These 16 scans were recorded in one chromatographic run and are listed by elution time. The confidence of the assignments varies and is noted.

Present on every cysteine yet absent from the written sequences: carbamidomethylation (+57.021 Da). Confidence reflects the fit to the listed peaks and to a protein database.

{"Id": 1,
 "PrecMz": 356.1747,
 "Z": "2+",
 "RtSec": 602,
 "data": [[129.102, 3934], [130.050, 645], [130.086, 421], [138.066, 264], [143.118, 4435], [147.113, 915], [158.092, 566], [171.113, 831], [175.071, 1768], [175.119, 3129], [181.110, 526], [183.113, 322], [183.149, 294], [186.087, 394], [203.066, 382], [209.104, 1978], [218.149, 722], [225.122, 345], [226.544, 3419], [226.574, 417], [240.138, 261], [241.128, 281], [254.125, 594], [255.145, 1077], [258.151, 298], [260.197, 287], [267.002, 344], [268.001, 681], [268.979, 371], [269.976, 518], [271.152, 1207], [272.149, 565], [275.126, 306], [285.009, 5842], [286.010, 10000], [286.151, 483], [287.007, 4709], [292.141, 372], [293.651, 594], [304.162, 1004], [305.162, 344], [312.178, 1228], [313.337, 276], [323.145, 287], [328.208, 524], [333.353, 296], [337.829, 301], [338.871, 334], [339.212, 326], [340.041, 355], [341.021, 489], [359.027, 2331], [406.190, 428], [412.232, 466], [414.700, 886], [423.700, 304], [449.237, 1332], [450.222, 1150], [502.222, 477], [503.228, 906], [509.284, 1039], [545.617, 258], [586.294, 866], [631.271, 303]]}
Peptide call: none found
Observed mass: 710.335 Da

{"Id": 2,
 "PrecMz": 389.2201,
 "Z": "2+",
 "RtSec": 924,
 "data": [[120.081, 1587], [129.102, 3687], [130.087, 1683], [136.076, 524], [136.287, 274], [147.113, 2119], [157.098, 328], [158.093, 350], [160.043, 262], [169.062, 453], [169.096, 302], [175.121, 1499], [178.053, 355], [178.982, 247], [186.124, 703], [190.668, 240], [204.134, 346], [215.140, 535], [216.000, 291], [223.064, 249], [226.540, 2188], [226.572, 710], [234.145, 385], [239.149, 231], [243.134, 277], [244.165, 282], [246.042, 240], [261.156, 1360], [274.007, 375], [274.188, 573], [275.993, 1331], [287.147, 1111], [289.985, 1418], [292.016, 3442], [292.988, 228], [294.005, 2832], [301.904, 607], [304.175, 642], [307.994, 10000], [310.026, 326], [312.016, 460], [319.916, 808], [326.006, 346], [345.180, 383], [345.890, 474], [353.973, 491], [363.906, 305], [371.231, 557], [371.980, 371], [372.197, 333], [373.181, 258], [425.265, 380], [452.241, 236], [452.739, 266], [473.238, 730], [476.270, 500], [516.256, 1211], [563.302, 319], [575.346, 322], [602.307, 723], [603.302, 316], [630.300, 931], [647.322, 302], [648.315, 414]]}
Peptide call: none found
Observed mass: 776.426 Da

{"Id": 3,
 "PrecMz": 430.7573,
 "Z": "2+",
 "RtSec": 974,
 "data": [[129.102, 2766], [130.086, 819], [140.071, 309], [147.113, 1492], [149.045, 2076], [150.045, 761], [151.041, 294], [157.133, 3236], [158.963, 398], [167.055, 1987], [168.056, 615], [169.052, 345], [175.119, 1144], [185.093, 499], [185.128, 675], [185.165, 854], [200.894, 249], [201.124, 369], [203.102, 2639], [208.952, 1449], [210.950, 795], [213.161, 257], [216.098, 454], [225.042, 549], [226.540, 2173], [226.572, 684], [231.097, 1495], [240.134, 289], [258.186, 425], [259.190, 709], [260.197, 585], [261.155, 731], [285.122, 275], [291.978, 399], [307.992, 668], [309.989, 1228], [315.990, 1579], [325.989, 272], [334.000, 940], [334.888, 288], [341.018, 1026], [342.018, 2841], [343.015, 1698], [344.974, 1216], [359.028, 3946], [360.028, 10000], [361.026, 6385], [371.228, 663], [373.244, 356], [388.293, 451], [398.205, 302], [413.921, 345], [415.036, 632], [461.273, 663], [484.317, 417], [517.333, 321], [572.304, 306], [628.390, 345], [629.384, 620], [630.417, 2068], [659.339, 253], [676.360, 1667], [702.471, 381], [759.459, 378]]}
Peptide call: TELEKLK (confidence 0.90)
Modifications: none; Monoisotopic mass: 859.5015 Da; Error: -1.7 ppm; Observed mass: 859.500 Da
Interpreted peaks:
mz,ion
129.102,y1-H2O
130.086,y1-NH3
147.113,y1
203.102,a2
231.097,b2
260.197,y2
371.228,y6-H2O^2
388.293,y3
517.333,y4
630.417,y5
759.459,y6

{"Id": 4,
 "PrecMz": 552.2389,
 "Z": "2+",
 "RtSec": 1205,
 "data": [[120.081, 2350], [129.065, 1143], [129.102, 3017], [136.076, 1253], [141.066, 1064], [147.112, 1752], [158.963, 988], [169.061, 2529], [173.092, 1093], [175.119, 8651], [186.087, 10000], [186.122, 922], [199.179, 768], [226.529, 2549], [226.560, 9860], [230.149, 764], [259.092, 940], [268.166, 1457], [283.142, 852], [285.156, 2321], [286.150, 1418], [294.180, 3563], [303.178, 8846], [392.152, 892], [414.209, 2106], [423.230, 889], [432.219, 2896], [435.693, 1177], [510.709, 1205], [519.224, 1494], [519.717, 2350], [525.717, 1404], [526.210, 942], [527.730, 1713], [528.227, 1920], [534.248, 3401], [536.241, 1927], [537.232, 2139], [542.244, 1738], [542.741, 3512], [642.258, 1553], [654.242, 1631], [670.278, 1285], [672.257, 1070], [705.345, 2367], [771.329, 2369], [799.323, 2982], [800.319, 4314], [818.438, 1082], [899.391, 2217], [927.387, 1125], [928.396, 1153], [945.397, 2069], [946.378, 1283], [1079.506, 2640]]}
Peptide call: none found
Observed mass: 1102.463 Da

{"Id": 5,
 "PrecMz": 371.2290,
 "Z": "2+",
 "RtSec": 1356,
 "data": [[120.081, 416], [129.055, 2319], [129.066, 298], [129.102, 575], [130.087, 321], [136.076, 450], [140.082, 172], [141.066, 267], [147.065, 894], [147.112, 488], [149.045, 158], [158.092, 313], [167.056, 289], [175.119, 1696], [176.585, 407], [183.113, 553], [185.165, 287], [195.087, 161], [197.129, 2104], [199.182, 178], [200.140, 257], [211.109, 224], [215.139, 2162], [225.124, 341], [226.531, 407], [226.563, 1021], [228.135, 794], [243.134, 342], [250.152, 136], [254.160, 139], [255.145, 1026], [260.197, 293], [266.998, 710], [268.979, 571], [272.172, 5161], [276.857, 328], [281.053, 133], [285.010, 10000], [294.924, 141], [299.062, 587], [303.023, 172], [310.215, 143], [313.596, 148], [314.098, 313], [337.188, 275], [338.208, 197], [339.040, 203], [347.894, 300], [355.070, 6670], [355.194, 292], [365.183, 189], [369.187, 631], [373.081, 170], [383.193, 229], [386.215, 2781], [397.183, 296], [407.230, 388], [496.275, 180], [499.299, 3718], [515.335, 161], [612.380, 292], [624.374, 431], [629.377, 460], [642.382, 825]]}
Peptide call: VPGDLLK (confidence 0.35)
Observed mass: 740.443 Da
Interpreted peaks:
mz,ion
129.102,y1-H2O
130.087,y1-NH3
147.112,y1
197.129,b2
260.197,y2
624.374,y6-H2O
642.382,y6

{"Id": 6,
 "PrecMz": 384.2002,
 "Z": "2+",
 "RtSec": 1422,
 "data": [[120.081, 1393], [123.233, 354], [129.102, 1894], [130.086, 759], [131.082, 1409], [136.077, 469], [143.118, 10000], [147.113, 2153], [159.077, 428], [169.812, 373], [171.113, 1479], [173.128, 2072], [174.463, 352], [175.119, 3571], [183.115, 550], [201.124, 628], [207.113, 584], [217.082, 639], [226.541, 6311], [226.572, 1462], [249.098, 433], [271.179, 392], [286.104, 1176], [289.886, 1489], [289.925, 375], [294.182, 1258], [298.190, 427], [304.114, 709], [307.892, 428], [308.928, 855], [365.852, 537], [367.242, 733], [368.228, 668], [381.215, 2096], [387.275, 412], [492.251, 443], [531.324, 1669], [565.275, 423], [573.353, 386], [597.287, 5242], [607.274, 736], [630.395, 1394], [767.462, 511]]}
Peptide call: GLSESFK (confidence 0.60)
Observed mass: 766.386 Da
Interpreted peaks:
mz,ion
120.081,imm. F
129.102,y1-H2O
130.086,y1-NH3
143.118,a2
147.113,y1
171.113,b2
173.128,int. LS-CO
183.115,int. LS-H2O
201.124,int. LS
217.082,int. SE
286.104,int. SES-H2O
294.182,y2
304.114,int. SES
381.215,y3
492.251,y4-H2O
597.287,y5

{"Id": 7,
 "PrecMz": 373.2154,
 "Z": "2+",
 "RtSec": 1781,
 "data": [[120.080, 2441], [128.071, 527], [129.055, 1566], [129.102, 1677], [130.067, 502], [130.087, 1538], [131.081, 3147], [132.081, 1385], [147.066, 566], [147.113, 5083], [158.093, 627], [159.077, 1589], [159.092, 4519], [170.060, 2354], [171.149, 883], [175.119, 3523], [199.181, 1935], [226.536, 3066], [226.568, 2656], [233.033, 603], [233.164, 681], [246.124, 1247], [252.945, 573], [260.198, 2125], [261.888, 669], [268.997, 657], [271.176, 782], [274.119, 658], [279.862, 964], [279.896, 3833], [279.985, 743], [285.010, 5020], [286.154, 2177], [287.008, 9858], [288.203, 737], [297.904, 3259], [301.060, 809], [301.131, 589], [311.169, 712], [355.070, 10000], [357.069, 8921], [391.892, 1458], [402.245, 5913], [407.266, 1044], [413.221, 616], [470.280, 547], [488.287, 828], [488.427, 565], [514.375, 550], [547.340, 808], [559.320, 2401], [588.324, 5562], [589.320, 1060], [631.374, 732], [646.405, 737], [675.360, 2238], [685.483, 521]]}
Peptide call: unknown
Observed mass: 744.416 Da

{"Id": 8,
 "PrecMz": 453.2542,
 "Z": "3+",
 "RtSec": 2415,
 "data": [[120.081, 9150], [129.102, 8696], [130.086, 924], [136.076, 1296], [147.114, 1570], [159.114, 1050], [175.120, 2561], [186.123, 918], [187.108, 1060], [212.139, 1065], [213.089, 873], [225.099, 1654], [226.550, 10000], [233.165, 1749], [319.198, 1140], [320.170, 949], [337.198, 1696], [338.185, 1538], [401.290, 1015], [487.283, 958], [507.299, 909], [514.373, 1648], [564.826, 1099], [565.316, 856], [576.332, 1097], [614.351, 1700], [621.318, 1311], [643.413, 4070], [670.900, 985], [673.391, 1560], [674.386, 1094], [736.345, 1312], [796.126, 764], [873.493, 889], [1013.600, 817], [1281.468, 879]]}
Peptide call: FLSHLSPGSITAK (confidence 0.90)
Modifications: none; Monoisotopic mass: 1356.7402 Da; Error: +0.5 ppm; Observed mass: 1356.741 Da
Interpreted peaks:
mz,ion
120.081,imm. F
129.102,y1-H2O
130.086,y1-NH3
147.114,y1
233.165,a2
319.198,y3
320.170,int. LSH-H2O
337.198,y7^2
338.185,int. LSH
576.332,y6
673.391,y7
873.493,y9

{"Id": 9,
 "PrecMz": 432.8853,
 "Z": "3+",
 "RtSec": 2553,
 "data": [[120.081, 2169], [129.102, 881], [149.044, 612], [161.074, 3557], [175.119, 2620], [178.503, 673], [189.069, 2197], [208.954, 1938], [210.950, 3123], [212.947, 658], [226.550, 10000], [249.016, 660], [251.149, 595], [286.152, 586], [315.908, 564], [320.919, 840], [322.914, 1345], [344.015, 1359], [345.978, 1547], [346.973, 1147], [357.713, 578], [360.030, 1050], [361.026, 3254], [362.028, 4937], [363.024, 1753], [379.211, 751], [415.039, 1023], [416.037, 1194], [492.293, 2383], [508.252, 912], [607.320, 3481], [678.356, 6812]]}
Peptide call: no confident match
Observed mass: 1295.634 Da

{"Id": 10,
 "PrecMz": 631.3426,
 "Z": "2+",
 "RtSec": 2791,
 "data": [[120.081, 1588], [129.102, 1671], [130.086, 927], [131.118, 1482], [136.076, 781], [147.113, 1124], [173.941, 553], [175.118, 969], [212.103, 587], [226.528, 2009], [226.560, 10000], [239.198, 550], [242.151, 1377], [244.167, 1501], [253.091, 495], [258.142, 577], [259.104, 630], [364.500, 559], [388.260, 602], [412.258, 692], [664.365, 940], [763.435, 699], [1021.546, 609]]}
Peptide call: IQQEVFEIQK (confidence 0.98)
Modifications: none; Monoisotopic mass: 1260.6714 Da; Error: -0.6 ppm; Observed mass: 1260.671 Da
Interpreted peaks:
mz,ion
120.081,imm. F
129.102,y1-H2O
130.086,y1-NH3
147.113,y1
242.151,b2
258.142,y2-NH3
664.365,y5
763.435,y6

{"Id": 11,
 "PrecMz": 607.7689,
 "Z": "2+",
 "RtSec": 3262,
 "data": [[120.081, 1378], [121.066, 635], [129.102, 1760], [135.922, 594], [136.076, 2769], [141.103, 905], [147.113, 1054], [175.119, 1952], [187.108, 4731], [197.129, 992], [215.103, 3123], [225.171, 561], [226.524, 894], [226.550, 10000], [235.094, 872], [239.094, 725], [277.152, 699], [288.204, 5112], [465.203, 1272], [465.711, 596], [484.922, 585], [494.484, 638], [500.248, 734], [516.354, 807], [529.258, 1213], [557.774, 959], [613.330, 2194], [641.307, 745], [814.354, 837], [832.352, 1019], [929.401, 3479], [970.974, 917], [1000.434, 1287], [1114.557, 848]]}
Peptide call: DVEAQHGDSEK (confidence 0.30)
Observed mass: 1213.523 Da
Interpreted peaks:
mz,ion
129.102,y1-H2O
147.113,y1
187.108,a2
215.103,b2
1000.434,y9

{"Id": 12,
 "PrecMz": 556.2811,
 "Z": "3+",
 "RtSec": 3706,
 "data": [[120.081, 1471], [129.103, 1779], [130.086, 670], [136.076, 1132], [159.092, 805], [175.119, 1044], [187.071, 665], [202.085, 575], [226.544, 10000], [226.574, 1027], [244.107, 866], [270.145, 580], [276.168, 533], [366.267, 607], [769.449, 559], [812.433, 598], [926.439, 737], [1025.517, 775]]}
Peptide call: DAIGWVVNNGDHITR (confidence 0.90)
Modifications: none; Monoisotopic mass: 1665.8223 Da; Error: -0.5 ppm; Observed mass: 1665.821 Da
Interpreted peaks:
mz,ion
159.092,imm. W
175.119,y1
187.071,b2
276.168,y2
926.439,y8
1025.517,y9

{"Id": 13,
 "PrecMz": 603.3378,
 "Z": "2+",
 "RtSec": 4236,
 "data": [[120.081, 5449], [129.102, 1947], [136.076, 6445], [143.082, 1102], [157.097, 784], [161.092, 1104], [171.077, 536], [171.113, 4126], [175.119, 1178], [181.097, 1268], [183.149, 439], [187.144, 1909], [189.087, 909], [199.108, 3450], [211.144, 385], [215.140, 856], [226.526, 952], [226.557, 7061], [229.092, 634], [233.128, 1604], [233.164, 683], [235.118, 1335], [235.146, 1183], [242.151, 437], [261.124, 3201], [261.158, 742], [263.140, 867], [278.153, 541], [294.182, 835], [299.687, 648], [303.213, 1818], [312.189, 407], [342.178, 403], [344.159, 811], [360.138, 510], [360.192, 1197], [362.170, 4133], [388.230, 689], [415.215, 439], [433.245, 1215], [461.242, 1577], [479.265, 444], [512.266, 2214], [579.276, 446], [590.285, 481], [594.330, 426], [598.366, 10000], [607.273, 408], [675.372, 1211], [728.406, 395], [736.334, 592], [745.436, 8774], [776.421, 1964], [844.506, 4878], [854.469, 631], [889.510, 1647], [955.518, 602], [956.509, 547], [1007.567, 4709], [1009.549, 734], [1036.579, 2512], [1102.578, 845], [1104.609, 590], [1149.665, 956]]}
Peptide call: TPYVFPIVGGR (confidence 0.90); TPYVFPLVGGR (confidence 0.05)
Modifications: none; Monoisotopic mass: 1204.6604 Da; Error: +0.5 ppm; Observed mass: 1204.661 Da
Interpreted peaks (best match):
mz,ion
120.081,imm. F
129.102,int. VG-CO
136.076,imm. Y
157.097,int. VG
171.113,a2
175.119,y1
181.097,b2-H2O
183.149,int. PI-CO
199.108,b2
211.144,int. PI
233.128,int. PY-CO
235.146,int. YV-CO
261.124,int. PY
263.140,int. YV
299.687,y6^2
344.159,b3-H2O
360.192,int. PYV
362.170,b3
388.230,y4
433.245,a4
461.242,b4
594.330,precursor-H2O^2
598.366,y6
728.406,y7-NH3
745.436,y7
844.506,y8
1007.567,y9
1104.609,y10
Looks chimeric with: STMGGNLLFLTGTVDKR (3+, m/z 603.99): b2 189.087, y2 303.213, y7 776.421, y8 889.510, y9 1036.579, y10 1149.665

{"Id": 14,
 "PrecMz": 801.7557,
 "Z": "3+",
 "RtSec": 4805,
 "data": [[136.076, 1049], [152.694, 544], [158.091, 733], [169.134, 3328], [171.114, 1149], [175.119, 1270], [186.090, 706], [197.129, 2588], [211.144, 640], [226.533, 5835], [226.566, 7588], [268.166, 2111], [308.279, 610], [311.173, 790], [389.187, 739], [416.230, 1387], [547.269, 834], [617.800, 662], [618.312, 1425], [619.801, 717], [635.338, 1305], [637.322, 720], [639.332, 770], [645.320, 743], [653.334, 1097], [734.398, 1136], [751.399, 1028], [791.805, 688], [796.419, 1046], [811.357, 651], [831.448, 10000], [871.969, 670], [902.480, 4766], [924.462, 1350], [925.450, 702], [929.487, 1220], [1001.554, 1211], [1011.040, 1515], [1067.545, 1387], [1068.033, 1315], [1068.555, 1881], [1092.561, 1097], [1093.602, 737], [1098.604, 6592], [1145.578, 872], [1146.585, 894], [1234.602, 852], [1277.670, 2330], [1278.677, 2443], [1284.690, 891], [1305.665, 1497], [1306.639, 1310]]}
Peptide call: unknown
Observed mass: 2402.245 Da

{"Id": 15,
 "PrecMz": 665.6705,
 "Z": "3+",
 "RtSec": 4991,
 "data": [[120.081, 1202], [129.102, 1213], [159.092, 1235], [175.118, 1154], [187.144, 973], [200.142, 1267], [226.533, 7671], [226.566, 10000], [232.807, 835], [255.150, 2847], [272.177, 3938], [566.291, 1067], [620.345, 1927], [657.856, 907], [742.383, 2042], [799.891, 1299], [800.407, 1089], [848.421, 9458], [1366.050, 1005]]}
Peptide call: unidentified
Observed mass: 1993.990 Da

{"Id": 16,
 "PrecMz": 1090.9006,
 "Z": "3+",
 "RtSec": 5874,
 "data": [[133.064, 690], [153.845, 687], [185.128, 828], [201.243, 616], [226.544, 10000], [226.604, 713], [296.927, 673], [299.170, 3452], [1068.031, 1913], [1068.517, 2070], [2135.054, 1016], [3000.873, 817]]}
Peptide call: ALNIPTVWLQPGAEDETVVSYIKENGLEGK (confidence 0.60)
Observed mass: 3269.680 Da
Interpreted peaks:
mz,ion
185.128,b2
299.170,b3
1068.031,y20^2
2135.054,y20

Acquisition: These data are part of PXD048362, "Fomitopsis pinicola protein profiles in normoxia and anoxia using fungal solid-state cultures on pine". The sample derives from Fomitopsis pinicola. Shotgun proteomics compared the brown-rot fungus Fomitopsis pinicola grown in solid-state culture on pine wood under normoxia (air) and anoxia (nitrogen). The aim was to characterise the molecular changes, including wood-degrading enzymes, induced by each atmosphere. The protease here was trypsin. Analysis was carried out on Orbitrap Exploris 480.